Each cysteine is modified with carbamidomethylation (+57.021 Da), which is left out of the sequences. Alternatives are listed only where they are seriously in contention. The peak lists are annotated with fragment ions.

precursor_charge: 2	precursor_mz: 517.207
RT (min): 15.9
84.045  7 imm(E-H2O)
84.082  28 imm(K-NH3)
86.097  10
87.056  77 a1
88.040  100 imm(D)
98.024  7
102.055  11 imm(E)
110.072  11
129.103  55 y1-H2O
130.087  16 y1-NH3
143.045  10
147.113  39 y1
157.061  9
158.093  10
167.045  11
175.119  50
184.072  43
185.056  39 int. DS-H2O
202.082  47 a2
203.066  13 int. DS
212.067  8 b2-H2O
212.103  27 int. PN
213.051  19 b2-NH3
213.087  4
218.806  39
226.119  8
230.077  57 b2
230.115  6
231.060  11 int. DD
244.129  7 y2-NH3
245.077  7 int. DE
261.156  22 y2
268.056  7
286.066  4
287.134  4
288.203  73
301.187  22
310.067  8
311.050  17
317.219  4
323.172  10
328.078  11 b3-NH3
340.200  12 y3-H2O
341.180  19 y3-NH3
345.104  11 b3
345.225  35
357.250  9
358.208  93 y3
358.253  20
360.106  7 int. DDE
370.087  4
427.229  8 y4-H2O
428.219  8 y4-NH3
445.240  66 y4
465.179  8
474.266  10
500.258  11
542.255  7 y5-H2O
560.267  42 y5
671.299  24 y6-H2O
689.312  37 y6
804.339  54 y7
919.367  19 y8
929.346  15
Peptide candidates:
1) NDDEDSPNK [confident, 99%]
Mods: none
Formula: C39H60N12O21
Bond coverage: 8 of 8
Observed mass: 1032.399 Da
Order taken from the database: none

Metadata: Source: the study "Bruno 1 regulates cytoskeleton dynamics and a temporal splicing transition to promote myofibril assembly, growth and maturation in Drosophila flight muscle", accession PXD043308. The sample under study is from Drosophila melanogaster. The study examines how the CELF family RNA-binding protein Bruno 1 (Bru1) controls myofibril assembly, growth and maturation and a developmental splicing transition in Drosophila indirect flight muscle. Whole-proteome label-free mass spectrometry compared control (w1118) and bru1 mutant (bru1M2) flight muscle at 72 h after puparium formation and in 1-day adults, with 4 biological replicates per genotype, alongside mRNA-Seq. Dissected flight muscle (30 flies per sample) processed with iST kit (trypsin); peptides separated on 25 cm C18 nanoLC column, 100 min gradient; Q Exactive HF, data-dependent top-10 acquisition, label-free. Experimental condition: material: flight muscle. The digestion used trypsin. Fragmentation was carried out by HCD, with Q Exactive HF as the instrument.